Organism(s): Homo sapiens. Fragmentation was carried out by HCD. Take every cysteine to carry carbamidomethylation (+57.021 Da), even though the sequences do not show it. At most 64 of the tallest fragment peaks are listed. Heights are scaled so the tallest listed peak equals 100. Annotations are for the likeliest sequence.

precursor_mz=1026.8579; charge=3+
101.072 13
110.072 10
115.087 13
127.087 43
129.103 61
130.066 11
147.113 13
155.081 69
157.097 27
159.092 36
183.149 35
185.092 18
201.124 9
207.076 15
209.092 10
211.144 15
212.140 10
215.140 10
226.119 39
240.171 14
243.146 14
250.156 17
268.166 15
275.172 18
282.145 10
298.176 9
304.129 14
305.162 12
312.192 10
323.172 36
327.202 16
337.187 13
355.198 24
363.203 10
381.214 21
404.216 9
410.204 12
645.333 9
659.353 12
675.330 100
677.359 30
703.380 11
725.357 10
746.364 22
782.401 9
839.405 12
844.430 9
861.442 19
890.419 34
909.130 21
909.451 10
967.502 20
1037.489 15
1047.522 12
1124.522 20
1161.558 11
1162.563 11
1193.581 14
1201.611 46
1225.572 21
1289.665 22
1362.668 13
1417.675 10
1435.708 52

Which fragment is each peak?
[(675.330, "y7"), (155.081, "b2"), (129.103, "y1-H2O"), (1435.708, "y15"), (1201.611, "y24++"), (127.087, "a2"), (226.119, "internal-PQ"), (159.092, "immonium W"), (323.172, "internal-PPQ"), (183.149, "internal-PI-CO"), (890.419, "y10"), (677.359, "b7"), (157.097, "internal-SP-CO"), (355.198, "b4"), (746.364, "y8"), (1225.572, "y13"), (381.214, "internal-PPSV"), (1124.522, "y12"), (275.172, "y3"), (185.092, "internal-SP"), (250.156, "b3-H2O"), (327.202, "a4"), (211.144, "internal-PI"), (268.166, "b3"), (1037.489, "y11"), (243.146, "internal-NK"), (240.171, "a3"), (147.113, "y1"), (337.187, "b4-H2O"), (101.072, "immonium Q"), (410.204, "internal-SPPQ"), (659.353, "b7-H2O"), (215.140, "internal-LT"), (282.145, "internal-SPP"), (312.192, "internal-PLT"), (404.216, "y4"), (782.401, "y16++"), (298.176, "internal-PIS"), (201.124, "y2-NH3")]

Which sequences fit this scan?
GPISPPQPPSVSAWNKPLTSFGSAPSSEGAK
Conf.: very strong, 99%

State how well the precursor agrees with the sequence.
The calculated value is m/z 1026.8559, and the resulting error is +2.0 ppm.

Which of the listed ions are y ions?
y1, y3, y4, y7, y8, y10, y11, y12, y13, y15, y16 and y24.

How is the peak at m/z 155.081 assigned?
For m/z 155.081, the assignment is b2: the first 2 residues (GP), charge 1+.

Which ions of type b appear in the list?
b2, b3, b4 and b7.